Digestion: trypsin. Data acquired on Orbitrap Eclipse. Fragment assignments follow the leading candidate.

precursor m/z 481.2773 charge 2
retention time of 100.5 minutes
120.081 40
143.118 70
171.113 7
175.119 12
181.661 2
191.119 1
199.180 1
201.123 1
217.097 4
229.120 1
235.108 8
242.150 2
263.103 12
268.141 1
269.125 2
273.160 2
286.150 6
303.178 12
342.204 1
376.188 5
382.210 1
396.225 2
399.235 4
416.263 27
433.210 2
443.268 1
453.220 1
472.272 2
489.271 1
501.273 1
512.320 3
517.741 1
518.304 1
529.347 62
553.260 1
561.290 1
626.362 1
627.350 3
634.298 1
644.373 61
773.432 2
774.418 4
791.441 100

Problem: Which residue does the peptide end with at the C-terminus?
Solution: Arginine [R].

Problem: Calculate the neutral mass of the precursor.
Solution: That works out to 960.540 Da: (m/z − 1.00728) × 2.

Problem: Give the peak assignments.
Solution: y1+ +R = 175.119, y2+ +Q = 303.178, y3+ +L = 416.263, y4+ +L = 529.347, y5+ +D = 644.373, y6+ +F = 791.441, y6++ = 396.225, b2+ +GI = 171.113, b4+ +FD = 433.210, y2-NH3+ = 286.150, y3-NH3+ = 399.235, y4-NH3+ = 512.320, y5-H2O+ = 626.362, y5-NH3+ = 627.350, y6-H2O+ = 773.432, y6-NH3+ = 774.418, a2+ = 143.118, precursor-H2O++ = 472.272, int. DL-CO = 201.123, int. DL = 229.120, int. FD-CO = 235.108, int. LQ = 242.150, int. FD = 263.103, int. DLL = 342.204, int. IFD = 376.188, int. IFDL = 489.271, F immonium = 120.081

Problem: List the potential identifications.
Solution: GIFDLLQR
Estimated confidence: confident, 99%

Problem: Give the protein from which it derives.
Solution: Pup--protein ligase (pafA, P9WNU7), residues 365 to 372.

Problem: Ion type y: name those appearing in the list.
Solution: y1, y2, y3, y4, y5 and y6.